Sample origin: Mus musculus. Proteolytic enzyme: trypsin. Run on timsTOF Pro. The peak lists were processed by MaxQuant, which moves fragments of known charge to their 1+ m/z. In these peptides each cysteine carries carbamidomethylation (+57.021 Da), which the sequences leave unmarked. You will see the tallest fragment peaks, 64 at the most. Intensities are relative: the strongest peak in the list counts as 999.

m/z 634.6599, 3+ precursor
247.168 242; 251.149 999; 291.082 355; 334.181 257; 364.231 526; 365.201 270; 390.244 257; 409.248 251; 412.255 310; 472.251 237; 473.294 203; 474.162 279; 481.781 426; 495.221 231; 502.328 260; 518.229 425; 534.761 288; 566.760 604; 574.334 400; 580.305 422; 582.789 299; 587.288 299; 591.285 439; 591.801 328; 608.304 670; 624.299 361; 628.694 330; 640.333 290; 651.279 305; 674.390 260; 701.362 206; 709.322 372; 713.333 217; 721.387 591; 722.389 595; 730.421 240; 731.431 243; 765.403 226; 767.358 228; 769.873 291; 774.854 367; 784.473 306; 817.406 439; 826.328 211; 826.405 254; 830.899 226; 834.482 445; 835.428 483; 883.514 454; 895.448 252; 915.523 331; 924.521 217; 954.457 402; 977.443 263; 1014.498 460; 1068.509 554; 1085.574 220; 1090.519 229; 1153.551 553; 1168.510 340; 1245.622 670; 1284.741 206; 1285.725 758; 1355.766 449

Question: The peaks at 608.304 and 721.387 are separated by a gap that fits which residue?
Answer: The step is 113.083; leucine or isoleucine (L/I) has residue mass 113.084 and matches it.

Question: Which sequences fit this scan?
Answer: LHIDEILNHCWVQPK (almost certain)

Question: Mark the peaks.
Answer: 251.149 -> b2; 1245.622 -> b10; 608.304 -> b5; 721.387 -> b6; 1068.509 -> y8; 364.231 -> b3; 834.482 -> b7; 817.406 -> y6; 580.305 -> a5; 954.457 -> y7; 582.789 -> y9-NH3++; 769.873 -> y12++; 640.333 -> y5-NH3; 534.761 -> y8++; 826.405 -> y13++; 495.221 -> HIDE internal; 1085.574 -> b9

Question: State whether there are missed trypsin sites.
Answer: Zero.